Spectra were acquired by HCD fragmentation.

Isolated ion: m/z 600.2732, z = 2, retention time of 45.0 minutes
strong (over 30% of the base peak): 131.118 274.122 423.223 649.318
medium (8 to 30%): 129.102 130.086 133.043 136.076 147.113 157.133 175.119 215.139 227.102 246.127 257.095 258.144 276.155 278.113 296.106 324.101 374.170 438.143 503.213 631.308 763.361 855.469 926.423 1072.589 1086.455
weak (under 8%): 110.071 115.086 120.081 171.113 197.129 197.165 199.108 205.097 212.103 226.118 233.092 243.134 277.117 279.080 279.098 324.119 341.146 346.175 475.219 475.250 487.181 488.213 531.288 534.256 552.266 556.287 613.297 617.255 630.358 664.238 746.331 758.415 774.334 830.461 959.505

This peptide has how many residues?
The peptide has 9 residues.

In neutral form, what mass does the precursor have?
1198.532 Da, calculated as (m/z − 1.00728) × 2.

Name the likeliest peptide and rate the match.
IC(+57.02)YNPEFEK
Estimated probability: 0.99

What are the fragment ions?
120.081: Imm-F, 129.102: y1-H2O, 130.086: y1-NH3, 133.043: Imm-C(cam), 136.076: Imm-Y, 147.113: y1, 199.108: int PE-CO, 212.103: int NP, 227.102: int PE, 246.127: a2, 258.144: y2-H2O, 274.122: b2, 276.155: y2, 277.117: int EF, 278.113: int YN, 296.106: int C(+57.02)Y-CO, 324.101: int C(+57.02)Y, 341.146: int NPE, 374.170: int PEF, 423.223: y3, 438.143: int C(+57.02)YN, 488.213: int NPEF, 503.213: int PEFE, 534.256: y4-H2O, 552.266: y4, 631.308: y5-H2O, 649.318: y5, 746.331: y6-NH3, 763.361: y6, 926.423: y7, 1086.455: y8

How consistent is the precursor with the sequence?
The computed m/z is 600.2737; the error is therefore -0.8 ppm.

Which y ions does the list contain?
y1, y2, y3, y4, y5, y6, y7 and y8.

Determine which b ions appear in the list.
b2.

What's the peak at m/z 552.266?
m/z 552.266, ion y4, the last 4 residues (EFEK), charge 1+.